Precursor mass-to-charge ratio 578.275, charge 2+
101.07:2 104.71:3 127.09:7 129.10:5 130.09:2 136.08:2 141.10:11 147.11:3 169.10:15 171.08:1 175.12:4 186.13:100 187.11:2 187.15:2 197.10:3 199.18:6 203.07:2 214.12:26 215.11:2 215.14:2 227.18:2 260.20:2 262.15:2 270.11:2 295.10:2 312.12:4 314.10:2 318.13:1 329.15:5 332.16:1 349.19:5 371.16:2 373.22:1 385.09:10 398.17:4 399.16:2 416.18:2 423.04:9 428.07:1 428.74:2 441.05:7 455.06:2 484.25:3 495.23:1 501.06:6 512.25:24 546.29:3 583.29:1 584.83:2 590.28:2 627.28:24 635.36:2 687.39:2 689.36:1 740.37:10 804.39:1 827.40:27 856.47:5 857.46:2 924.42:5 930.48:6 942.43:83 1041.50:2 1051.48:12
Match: NVDSIDYSSR [99%]
Modified residues: none
Monoisotopic mass: 1154.5204 Da
Explained intensity: 69%
Backbone bonds with an ion: 9 of 9
Protein match: Cell division protein FtsX (ftsX, A0AAW9JT47)
Observed mass: 1154.535 Da
Specificity: one end was not made by the enzyme
Matched peaks:
175.12 y(1)
262.15 y(2)
349.19 y(3)
512.25 y(4)
627.28 y(5)
740.37 y(6)
827.40 y(7)
942.43 y(8)
1041.50 y(9)
214.12 b(2)
329.15 b(3)
416.18 b(4)
332.16 y(3)-NH3
495.23 y(4)-NH3
924.42 y(8)-H2O
197.10 b(2)-NH3
312.12 b(3)-NH3
398.17 b(4)-H2O
399.16 b(4)-NH3
186.13 a(2)
187.11 internal-VD-CO
203.07 internal-DS
215.11 internal-VD
136.08 Y immonium

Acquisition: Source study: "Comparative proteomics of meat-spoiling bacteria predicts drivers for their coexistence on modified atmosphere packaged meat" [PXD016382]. Sample details: material: bacterial cells; medium: meat simulation medium; time: exponential growth phase. Digestion: trypsin. Spectra from Q Exactive HF-X, fragmentation method HCD.